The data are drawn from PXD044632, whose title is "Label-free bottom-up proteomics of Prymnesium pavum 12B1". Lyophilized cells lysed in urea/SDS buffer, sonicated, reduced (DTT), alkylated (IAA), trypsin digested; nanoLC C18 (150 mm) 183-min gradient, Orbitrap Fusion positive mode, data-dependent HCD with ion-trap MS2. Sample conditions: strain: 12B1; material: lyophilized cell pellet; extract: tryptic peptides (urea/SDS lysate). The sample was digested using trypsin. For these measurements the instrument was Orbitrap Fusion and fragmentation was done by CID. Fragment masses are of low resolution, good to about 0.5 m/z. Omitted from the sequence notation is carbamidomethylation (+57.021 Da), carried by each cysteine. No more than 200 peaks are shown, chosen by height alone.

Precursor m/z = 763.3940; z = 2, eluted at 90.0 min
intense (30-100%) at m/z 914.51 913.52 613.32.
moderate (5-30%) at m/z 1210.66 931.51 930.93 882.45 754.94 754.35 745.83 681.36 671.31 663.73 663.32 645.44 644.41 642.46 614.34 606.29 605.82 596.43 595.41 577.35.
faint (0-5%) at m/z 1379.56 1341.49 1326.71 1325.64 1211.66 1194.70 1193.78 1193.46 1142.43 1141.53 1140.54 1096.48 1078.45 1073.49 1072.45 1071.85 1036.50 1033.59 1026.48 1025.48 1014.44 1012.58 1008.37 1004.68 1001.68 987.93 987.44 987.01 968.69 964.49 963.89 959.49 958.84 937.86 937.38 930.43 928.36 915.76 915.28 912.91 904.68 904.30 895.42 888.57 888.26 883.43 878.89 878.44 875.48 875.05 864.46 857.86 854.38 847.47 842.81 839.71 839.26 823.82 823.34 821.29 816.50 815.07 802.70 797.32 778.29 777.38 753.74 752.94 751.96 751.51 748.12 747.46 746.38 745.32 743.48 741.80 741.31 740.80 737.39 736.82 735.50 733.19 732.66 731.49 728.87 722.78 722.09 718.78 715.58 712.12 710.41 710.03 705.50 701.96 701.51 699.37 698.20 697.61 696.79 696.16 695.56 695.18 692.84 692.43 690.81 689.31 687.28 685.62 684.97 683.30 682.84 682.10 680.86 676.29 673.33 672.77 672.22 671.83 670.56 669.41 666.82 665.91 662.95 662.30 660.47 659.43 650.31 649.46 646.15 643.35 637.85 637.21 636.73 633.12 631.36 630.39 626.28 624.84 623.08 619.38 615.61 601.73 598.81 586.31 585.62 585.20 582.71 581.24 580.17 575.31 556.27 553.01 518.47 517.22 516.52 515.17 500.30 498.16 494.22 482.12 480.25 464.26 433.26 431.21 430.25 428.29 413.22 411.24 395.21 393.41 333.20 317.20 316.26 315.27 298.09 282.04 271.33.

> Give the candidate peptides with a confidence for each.
SIDPSIPTAPVDWK
Estimated confidence: 0.99

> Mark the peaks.
| m/z | ion |
|---|---|
| 913.52 | y8 |
| 613.32 | b6 |
| 914.51 | y8+i |
| 595.41 | b6-H2O |
| 605.82 | y11^2 |
| 614.34 | b6+i |
| 754.35 | precursor-H2O^2 |
| 644.41 | y5 |
| 663.32 | y12^2 |
| 1210.66 | y11 |
| 882.45 | b9 |
| 596.43 | b6-H2O+i |
| 1325.64 | y12 |
| 413.22 | b4 |
| 500.30 | b5 |
| 864.46 | b9-H2O |
| 1211.66 | y11+i |
| 883.43 | b9+i |
| 333.20 | y2 |
| 395.21 | b4-H2O |
| 298.09 | b3-H2O |
| 710.41 | b7 |
| 430.25 | y3-H2O |
| 1326.71 | y12+i |

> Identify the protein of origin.
Guanylate cyclase domain-containing protein (AB1Y20_011491, A0AB34IIE1), residues 745 to 758.